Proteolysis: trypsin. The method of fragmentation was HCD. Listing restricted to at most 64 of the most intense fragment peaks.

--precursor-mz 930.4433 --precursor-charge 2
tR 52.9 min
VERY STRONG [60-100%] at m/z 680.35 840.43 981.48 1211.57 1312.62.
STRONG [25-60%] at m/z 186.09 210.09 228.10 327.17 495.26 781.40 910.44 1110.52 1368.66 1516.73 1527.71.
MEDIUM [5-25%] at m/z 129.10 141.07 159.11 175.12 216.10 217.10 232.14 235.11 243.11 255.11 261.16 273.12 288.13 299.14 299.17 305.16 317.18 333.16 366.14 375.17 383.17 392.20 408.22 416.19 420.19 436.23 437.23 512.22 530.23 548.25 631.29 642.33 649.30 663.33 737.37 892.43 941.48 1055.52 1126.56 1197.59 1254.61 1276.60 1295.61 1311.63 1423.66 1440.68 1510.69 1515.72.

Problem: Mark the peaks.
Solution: y1 = 175.12; y2 = 232.14; y4 = 436.23; y6 = 680.35; y7 = 781.40; y8 = 910.44; y9 = 981.48; y10 = 1110.52; y11 = 1211.57; y12 = 1312.62; y13 = 1440.68; y14 = 1527.71; b3 = 186.09; b4 = 333.16; b5 = 420.19; b6 = 548.25; b7 = 649.30; y6-NH3 = 663.33; y8-H2O = 892.43; y13-NH3 = 1423.66; y14-NH3 = 1510.69; b6-H2O = 530.23; b7-H2O = 631.29; a4 = 305.16; a5 = 392.20; internal SQ = 216.10; internal FS-H2O = 217.10; internal FS = 235.11

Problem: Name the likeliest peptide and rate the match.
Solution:
#1 GGAFSQTTEAETPFGFGR: 90%

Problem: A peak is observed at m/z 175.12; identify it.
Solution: The ion y1 gives the peak at m/z 175.12; it corresponds to the last residue (R), charge 1+.

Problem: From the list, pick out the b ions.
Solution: b3, b4, b5, b6 and b7.

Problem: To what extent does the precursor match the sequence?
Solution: Compared with the calculated m/z (930.4316), the error amounts to +12.6 ppm.